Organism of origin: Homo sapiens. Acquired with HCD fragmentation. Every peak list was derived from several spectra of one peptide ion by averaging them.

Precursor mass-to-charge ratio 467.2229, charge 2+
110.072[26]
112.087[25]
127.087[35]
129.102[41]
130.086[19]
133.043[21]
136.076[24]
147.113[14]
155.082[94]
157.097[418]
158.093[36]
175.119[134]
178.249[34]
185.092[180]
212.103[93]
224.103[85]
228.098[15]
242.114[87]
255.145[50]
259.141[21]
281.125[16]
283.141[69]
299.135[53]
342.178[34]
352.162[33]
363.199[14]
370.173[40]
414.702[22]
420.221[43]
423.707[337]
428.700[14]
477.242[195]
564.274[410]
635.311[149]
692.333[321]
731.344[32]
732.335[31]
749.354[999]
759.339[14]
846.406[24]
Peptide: SPGGASGGSTR
Estimated confidence: secure, 99%
Other possibilities: none
Modifications: none; Molecular formula: C35H60N14O16; Calculated monoisotopic mass: 932.4312 Da; Explained intensity: 94%; Cleavages seen: 9 of 10; Order taken from the database: S9-T10
What each peak is: imm(R-NH3) at 112.087, int. PG-CO at 127.087, int. PG at 155.082, a2 at 157.097, y1-NH3 at 158.093, y1 at 175.119, b2 at 185.092, int. PGG at 212.103, b3-H2O at 224.103, b3 at 242.114, y2-NH3 at 259.141, b4-H2O at 281.125, int. PGGA at 283.141, b4 at 299.135, a5 at 342.178, b5-H2O at 352.162, y3 at 363.199, b5 at 370.173, y10-H2O++ at 414.702, y4 at 420.221, y10++ at 423.707, y5 at 477.242, y6 at 564.274, y7 at 635.311, y8 at 692.333, y9-H2O at 731.344, y9-NH3 at 732.335, y9 at 749.354, y10 at 846.406